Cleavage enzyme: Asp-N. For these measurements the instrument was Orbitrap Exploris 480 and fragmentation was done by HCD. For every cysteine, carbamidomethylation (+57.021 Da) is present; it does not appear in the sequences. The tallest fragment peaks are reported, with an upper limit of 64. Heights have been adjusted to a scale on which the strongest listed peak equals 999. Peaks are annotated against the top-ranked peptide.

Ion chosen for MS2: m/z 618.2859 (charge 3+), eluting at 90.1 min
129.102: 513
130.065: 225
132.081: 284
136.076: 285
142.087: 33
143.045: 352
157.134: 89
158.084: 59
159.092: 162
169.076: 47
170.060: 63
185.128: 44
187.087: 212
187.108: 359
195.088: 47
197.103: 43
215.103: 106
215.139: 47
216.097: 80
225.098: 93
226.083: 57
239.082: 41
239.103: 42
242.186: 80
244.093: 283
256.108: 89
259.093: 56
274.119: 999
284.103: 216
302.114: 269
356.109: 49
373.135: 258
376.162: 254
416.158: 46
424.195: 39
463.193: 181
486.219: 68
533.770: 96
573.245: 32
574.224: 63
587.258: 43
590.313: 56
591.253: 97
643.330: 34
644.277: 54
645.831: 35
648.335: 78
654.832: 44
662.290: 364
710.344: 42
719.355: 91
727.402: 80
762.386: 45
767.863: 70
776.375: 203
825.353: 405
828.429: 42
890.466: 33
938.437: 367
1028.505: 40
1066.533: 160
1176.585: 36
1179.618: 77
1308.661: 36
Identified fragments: 136.08 [immonium Y]; 159.09 [immonium W]; 195.09 [HG internal]; 197.10 [SH-CO internal]; 216.10 [QS internal]; 225.10 [SH internal]; 226.08 [NE-H2O internal]; 239.10 [y2]; 242.19 [LK internal]; 244.09 [NE internal]; 259.09 [EE internal]; 274.12 [a2]; 284.10 [b2-H2O]; 302.11 [b2]; 373.14 [NEE internal]; 376.16 [y3]; 416.16 [b3]; 424.20 [AQSH internal]; 463.19 [y4]; 486.22 [NEEL internal]; 533.77 [y9²⁺]; 573.25 [y5-H2O]; 574.22 [y5-NH3]; 590.31 [y10²⁺]; 591.25 [y5]; 644.28 [y6-H2O]; 645.83 [y11-H2O²⁺]; 654.83 [y11²⁺]; 662.29 [y6]; 710.34 [y12-H2O²⁺]; 719.36 [y12²⁺]; 767.86 [y13-NH3²⁺]; 776.38 [y13²⁺]; 825.35 [y7]; 938.44 [y8]; 1028.51 [b8]; 1066.53 [y9]; 1179.62 [y10]; 1308.66 [y11]
Peptide call: DWNEELKLYAQSHGY (99%)
Calculated monoisotopic mass: 1851.8428 Da; Error: -3.7 ppm; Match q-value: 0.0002; Neutral mass: 1851.836 Da; Order not fixed by the main ion series: D1-W2, G14-Y15